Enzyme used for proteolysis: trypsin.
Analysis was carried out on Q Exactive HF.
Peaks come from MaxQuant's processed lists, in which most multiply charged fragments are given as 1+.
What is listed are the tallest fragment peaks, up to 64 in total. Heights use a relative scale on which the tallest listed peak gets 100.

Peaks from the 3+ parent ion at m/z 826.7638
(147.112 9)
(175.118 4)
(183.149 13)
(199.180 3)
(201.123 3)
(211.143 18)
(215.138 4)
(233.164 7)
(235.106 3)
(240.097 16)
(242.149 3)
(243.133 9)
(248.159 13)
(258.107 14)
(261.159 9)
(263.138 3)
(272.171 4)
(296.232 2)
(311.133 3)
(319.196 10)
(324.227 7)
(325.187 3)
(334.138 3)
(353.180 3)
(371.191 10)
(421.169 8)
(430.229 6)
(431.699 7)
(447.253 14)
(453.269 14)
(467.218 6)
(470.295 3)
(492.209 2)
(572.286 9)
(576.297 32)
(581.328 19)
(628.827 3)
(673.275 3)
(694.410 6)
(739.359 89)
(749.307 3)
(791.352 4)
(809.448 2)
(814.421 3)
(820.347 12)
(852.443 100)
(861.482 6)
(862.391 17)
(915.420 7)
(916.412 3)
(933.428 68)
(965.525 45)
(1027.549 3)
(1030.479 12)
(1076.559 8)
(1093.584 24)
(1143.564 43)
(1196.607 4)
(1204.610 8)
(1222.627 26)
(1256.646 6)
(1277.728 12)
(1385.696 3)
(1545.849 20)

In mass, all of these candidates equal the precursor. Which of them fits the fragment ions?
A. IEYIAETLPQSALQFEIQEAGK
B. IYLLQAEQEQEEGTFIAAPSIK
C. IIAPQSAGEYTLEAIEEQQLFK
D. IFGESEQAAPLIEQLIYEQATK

Answer: D

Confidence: very strong
Annotated peaks:
y1: 147.112
int PL-CO: 183.149
int PL: 211.143
int IE-CO: 215.138
a2: 233.164
int EQ-H2O: 240.097
int QL: 242.149
int IE: 243.133
y2: 248.159
int EQ: 258.107
b2: 261.159
y3: 319.196
int PLI: 324.227
int FGE: 334.138
int IEQ-H2O: 353.180
int IEQ: 371.191
int YEQ: 421.169
y4-NH3: 430.229
y4: 447.253
int PLIE: 453.269
int YEQA: 492.209
y5: 576.297
int PLIEQ: 581.328
int PLIEQL: 694.410
y6: 739.359
b7: 791.352
y7: 852.443
b8: 862.391
b9-H2O: 915.420
b9: 933.428
y8: 965.525
b10: 1030.479
y9-NH3: 1076.559
y9: 1093.584
b11: 1143.564
y10-H2O: 1204.610
y10: 1222.627
b12: 1256.646
b13: 1385.696
y13: 1545.849